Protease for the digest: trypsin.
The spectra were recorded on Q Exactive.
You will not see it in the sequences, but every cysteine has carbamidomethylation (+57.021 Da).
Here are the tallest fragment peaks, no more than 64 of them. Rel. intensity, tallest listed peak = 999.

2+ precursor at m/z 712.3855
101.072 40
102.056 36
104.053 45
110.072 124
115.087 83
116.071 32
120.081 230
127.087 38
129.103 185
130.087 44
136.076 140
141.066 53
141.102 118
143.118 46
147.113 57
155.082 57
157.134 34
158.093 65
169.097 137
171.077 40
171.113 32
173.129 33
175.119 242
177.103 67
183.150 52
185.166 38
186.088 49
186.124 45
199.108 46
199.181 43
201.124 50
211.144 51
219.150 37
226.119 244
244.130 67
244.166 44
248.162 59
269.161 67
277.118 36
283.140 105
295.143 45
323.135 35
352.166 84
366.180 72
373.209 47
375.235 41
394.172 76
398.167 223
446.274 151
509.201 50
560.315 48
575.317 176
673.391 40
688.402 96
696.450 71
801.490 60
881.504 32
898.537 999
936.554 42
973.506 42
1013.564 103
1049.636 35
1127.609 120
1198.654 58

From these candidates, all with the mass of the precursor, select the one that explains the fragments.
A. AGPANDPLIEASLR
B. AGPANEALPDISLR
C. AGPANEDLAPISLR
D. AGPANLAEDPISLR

Best fit: A

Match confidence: 90%
Peak identities:
mz,ion
175.12,y1
375.24,y3
446.27,y4
575.32,y5
688.40,y6
801.49,y7
898.54,y8
1013.56,y9
1127.61,y10
1198.65,y11
226.12,b3
158.09,y1-NH3
881.50,y8-NH3
394.17,b5-NH3
509.20,b6-NH3
101.07,a2
127.09,int. GP-CO
141.10,int. PA-CO
155.08,int. GP
169.10,int. PA
173.13,int. SL-CO
183.15,int. PL-CO
186.09,int. AN
201.12,int. SL
211.14,int. PL
283.14,int. PAN
398.17,int. PAND
102.06,imm E